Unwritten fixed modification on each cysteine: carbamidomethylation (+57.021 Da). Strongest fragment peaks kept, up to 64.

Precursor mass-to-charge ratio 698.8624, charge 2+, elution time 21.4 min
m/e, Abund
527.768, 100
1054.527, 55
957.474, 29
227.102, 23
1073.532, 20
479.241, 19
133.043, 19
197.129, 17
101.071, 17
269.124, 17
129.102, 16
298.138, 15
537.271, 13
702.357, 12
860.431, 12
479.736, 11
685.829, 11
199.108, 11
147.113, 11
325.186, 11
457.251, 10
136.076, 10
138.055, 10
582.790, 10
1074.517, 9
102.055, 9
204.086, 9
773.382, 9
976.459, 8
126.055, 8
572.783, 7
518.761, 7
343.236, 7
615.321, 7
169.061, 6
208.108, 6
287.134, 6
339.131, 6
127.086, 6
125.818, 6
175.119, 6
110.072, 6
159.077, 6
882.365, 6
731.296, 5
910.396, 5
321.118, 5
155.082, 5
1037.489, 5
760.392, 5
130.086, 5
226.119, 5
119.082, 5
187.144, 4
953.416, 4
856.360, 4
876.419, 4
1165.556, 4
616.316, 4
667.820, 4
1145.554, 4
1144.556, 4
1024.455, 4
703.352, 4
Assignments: 175.12: y_1+ +R, 457.25: y_4+ +PGQ, 615.32: y_6+ +GT, 702.36: y_7+ +S, 773.38: y_8+ +A, 957.47: y_10+ +PS, 479.24: y_10++, 1054.53: y_11+ +P, 527.77: y_11++, 518.76: y_11-H2O++, 1165.56: y_12-NH3+, 582.79: y_12-H2O++, 197.13: b_2-H2O+, 325.19: b_3-H2O+, 187.14: a_2+, 127.09: PG-CO internal, 155.08: PG internal, 159.08: SA internal, 199.11: TP internal, 226.12: QP internal, 101.07: imm. Q
Best candidate: LTQPPSASGTPGQR, near certain
Error: -0.3 ppm | Bonds covered: 7 of 13 | Peptide ends: one end was not made by the enzyme

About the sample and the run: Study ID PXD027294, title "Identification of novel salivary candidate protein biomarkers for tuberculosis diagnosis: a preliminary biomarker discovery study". Organism: Homo sapiens. Saliva from people presenting with symptoms suggestive of tuberculosis was profiled by label-free shotgun proteomics to find candidate diagnostic protein biomarkers. Eleven confirmed TB cases were age-matched with eleven patients with other respiratory diseases, and pooled TB and non-TB samples were also run. Sample conditions: material: saliva. Proteins were digested with trypsin. The instrument in this experiment was Q Exactive; ions were fragmented by HCD.